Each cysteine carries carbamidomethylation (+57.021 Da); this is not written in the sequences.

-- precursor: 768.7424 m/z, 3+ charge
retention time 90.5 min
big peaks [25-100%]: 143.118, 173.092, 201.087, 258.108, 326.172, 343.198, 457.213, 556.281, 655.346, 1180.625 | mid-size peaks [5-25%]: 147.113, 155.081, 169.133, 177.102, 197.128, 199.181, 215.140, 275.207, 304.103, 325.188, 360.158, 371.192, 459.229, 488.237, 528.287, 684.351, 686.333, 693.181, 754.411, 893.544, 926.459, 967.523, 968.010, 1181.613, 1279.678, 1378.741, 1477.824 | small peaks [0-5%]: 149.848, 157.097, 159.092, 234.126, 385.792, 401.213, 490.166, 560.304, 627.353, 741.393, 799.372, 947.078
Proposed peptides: {"AEGIPVEMVVVGDDSAFTVLKK": "99%"}
Mods: none | Formula: C103H170N24O33S | Theoretical neutral mass: 2303.2083 Da | Explained intensity: 75% | Bonds covered: 11 of 21 | Source protein: Triokinase/FMN cyclase (TKFC, Q58DK4) | Taxon: Bos taurus | Residues the ladder does not order: A1-E2, P5-M8, S15-L20
Interpreted peaks: 147.11 [y1], 275.21 [y2], 893.54 [y8], 1180.63 [y11], 1279.68 [y12], 1378.74 [y13], 1477.82 [y14], 967.52 [y18++], 201.09 [b2], 258.11 [b3], 371.19 [b4], 926.46 [b9], 1181.61 [b12], 173.09 [a2], 343.20 [a4], 157.10 [int VG], 169.13 [int PV-CO], 197.13 [int PV], 326.17 [int PVE], 360.16 [int VEM], 457.21 [int PVEM], 459.23 [int VEMV], 556.28 [int PVEMV], 655.35 [int PVEMVV]

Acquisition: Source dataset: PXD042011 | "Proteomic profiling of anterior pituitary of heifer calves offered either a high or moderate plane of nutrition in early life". The sample derives from Bos taurus. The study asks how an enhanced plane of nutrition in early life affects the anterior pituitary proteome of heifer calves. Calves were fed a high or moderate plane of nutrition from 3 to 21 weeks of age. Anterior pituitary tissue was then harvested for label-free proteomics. Conditions of this sample: material: anterior pituitary; time: 21 weeks of age. Proteolysis was carried out with trypsin. Fragmentation by HCD; spectra measured on Q Exactive HF.